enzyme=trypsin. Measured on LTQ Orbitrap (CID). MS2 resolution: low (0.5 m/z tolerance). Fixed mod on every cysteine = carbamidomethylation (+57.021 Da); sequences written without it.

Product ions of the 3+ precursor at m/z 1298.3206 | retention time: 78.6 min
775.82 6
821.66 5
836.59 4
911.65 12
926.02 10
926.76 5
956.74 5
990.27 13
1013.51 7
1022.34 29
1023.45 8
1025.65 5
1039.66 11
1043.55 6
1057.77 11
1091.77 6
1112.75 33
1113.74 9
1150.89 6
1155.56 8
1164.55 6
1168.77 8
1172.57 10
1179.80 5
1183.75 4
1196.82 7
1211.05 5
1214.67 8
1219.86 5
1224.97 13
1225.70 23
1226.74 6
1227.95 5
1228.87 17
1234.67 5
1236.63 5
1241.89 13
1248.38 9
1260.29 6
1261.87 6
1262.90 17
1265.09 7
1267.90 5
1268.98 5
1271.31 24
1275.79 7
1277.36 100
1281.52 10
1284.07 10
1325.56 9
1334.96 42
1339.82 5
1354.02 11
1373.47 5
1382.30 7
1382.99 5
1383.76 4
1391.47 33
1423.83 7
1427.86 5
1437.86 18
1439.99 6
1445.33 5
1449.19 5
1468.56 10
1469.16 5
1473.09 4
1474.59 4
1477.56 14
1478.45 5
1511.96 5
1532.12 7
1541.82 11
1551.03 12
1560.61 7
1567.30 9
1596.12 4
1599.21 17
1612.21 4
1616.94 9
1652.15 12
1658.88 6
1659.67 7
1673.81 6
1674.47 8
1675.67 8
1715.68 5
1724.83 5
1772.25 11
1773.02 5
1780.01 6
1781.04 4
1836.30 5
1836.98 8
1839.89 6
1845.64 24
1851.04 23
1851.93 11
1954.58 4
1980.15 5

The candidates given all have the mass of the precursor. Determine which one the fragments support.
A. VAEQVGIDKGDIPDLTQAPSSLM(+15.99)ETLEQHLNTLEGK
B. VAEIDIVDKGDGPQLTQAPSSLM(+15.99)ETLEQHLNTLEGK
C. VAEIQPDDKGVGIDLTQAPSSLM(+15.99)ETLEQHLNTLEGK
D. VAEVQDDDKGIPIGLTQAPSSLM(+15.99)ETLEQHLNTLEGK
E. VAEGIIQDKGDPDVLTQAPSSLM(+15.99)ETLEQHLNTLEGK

(A)

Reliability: 0.99
Marked peaks: 911.65: y8+, 926.02: b18++, 1022.34: y18++, 1039.66: y9+, 1057.77: y19++, 1112.75: b11+, 1113.74: b11+ isotope, 1168.77: y10+, 1172.57: y21++, 1225.70: b12+, 1226.74: b12+ isotope, 1228.87: y22++, 1241.89: y34+++, 1277.36: y23-H2O++, 1334.96: y24++, 1391.47: y25++, 1427.86: b27++, 1437.86: b14+, 1468.56: y27-H2O++, 1477.56: y27++, 1511.96: y13+, 1551.03: b15+, 1560.61: b29++, 1599.21: y29++, 1616.94: b30++, 1652.15: b16+, 1658.88: y14+, 1772.25: b33-H2O++ or y15+, 1780.01: b17+, 1845.64: b34++, 1851.04: b18+, 1851.93: b18+ isotope